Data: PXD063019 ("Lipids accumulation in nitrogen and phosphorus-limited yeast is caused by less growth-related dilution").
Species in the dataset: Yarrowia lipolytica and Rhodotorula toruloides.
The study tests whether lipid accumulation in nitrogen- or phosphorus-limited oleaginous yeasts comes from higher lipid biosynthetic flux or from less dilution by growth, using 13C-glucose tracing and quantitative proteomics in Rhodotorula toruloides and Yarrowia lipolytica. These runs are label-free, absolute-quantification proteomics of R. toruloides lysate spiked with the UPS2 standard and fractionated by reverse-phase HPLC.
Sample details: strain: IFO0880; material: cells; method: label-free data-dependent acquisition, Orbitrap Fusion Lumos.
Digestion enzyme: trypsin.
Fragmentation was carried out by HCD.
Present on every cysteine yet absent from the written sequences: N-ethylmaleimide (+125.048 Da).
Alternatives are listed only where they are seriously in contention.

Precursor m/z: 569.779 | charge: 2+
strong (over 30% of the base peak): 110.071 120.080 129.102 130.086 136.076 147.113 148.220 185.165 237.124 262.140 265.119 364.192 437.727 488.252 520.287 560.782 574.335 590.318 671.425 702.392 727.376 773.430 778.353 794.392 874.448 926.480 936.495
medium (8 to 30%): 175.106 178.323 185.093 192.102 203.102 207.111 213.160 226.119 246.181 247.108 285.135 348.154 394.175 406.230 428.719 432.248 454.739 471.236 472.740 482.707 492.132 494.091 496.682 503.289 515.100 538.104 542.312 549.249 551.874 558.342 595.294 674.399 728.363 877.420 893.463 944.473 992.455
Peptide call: YTFHSAAVDK (99%)
Chemical formula: C52H75N13O16
Calculated monoisotopic mass: 1137.5455 Da
Backbone bonds with an ion: 9 of 9
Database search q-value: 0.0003
Peak assignments:
  110.071 imm H
  120.080 imm F
  129.102 y1-H2O
  130.086 y1-NH3
  136.076 imm Y
  147.113 y1
  237.124 a2
  247.108 b2-H2O
  262.140 y2
  265.119 b2
  285.135 int FH
  364.192 y7++
  394.175 b3-H2O
  428.719 y8-H2O++
  432.248 y4
  437.727 y8++
  488.252 y9++
  503.289 y5
  549.249 b4
  560.782 parent-H2O++
  590.318 y6
  727.376 y7
  778.353 b7
  874.448 y8
  877.420 b8
  992.455 b9